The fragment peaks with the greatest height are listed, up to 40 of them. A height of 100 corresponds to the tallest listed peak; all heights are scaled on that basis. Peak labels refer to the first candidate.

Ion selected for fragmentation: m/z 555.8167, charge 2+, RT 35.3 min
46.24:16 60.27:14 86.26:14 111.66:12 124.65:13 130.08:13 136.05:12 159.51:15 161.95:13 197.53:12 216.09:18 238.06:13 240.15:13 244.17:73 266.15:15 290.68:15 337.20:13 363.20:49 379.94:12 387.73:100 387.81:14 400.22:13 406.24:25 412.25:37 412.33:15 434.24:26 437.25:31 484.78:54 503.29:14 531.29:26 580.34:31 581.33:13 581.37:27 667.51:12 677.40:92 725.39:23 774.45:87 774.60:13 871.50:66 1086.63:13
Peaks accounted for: 244.17 y2 +PK, 412.25 y4 +PA, 580.34 y6 +PA, 290.68 y6(2+), 677.40 y7 +P, 774.45 y8 +P, 387.73 y8(2+), 871.50 y9 +P, 484.78 y10(2+) +P, 434.24 b5, 531.29 b6 +P, 130.08 y1-NH3, 406.24 a5, 266.15 APP internal, 363.20 APPP internal
Suggested sequence: AAPPPPPAPAPK (0.99)
Modified residues: none | Elemental formula: C53H83N13O13 | Calculated mass: 1109.6233 Da | Precursor error: -4.0 ppm | Share of listed intensity explained: 65% | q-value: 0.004 | Protein: Uncharacterized protein (CHLRE_02g081250v5, A0A2K3E0L8) | Position in protein: 631-642 | Protein's organism: Chlamydomonas reinhardtii | Observed mass: 1109.619 Da | Order not fixed by the main ion series: P7-A8, P9-A10, P11-K12

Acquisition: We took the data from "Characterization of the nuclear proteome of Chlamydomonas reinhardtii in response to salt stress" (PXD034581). The sample was taken from Chlamydomonas reinhardtii. Proteolysis was carried out with trypsin. For these measurements the instrument was maXis.